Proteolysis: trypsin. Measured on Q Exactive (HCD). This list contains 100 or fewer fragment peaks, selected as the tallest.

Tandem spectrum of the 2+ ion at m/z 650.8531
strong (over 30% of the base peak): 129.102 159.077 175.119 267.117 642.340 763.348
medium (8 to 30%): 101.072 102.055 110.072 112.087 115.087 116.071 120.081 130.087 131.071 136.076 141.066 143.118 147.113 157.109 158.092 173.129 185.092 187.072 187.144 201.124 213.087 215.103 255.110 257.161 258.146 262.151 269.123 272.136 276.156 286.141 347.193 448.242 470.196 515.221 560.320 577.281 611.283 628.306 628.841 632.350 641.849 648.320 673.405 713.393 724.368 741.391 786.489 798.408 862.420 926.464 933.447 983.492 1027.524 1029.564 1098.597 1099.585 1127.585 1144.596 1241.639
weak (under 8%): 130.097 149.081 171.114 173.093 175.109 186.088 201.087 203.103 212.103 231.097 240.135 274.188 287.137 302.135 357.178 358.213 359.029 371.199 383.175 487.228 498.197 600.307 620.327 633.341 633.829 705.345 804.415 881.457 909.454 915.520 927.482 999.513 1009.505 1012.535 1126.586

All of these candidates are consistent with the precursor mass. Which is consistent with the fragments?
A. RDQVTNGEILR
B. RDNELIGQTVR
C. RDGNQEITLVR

B, that is, RDNELIGQTVR. Matches (b and y ions) = 6 for A, 17 for B and 7 for C.

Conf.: 99%
Fragment ions:
  642.340 prec-NH3++
  175.119 y1
  741.391 b6
  786.489 y7
  1144.596 y10
  515.221 b4
  1029.564 y9
  102.055 Imm-E
  272.136 b2
  1098.597 a10
  628.306 b5
  560.320 y5
  112.087 Imm-R-NH3
  926.464 b8
  158.092 y1-NH3
  1027.524 b9
  641.849 prec-H2O++
  673.405 y6
  157.109 y1-H2O
  713.393 a6
  101.072 Imm-Q
  255.110 b2-NH3
  257.161 y2-NH3
  798.408 b7
  611.283 b5-NH3
  724.368 b6-NH3
  269.123 internal GQT-H2O
  498.197 b4-NH3
  358.213 y3-NH3
  274.188 y2
  1126.586 b10
  1009.505 b9-H2O
  487.228 a4
  371.199 b6++
  357.178 internal NEL
  1012.535 y9-NH3
  600.307 a5
  287.137 internal GQT
  915.520 y8